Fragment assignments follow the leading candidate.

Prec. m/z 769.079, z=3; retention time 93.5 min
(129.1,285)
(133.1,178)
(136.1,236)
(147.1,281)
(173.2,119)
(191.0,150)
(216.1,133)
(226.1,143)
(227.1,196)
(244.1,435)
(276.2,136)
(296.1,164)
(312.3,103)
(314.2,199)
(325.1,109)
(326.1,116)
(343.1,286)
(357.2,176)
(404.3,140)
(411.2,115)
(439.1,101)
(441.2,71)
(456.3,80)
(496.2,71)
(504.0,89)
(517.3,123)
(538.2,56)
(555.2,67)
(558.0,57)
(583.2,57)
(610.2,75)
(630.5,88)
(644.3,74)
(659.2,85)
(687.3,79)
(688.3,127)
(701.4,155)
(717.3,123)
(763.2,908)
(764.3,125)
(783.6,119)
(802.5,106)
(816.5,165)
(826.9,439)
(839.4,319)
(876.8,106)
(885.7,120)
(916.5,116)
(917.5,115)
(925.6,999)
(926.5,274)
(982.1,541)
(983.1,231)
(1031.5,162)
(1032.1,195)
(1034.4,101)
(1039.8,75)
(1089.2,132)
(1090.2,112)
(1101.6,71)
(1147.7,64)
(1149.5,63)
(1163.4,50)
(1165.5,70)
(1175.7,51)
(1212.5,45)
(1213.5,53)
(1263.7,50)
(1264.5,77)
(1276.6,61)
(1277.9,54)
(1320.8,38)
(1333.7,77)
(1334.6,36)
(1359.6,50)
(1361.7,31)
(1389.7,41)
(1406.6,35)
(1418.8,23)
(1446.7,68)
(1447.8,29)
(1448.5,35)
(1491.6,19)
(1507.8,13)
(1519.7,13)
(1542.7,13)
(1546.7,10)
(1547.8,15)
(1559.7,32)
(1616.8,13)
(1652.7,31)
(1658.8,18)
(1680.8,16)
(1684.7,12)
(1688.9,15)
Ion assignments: y1 at 147.1 | y2 at 276.2 | y3 at 404.3 | y4 at 517.3 | y5 at 630.5 | y6 at 701.4 | y7 at 816.5 | y12++ at 717.3 | y14++ at 839.4 | y16++ at 925.6 | y17++ at 982.1 | y18++ at 1031.5 | y18+++ at 688.3 | y19++ at 1089.2 | b2 at 244.1 | b3 at 343.1 | b4 at 456.3 | y1-H2O at 129.1 | y16-H2O++ at 916.5 | b2-H2O at 226.1 | b2-NH3 at 227.1 | b3-H2O at 325.1 | b3-NH3 at 326.1 | b4-NH3 at 439.1 | b5-NH3 at 496.2 | b6-H2O at 610.2 | b11-NH3 at 1212.5 | b12-NH3 at 1359.6 | a2 at 216.1 | prec-H2O+++ at 763.2
Ranking: {"QDVLGDLMSRNFIDAIIKEK": "99%"}
Modified residues: none
Bonds covered: 13 of 19
Order taken from the database: G5-D6, L7-M8, S9-I13

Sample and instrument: Protein cleavage by trypsin. Data were collected with HCD fragmentation on Orbitrap Fusion. Fragment masses are of low resolution, good to about 0.5 m/z.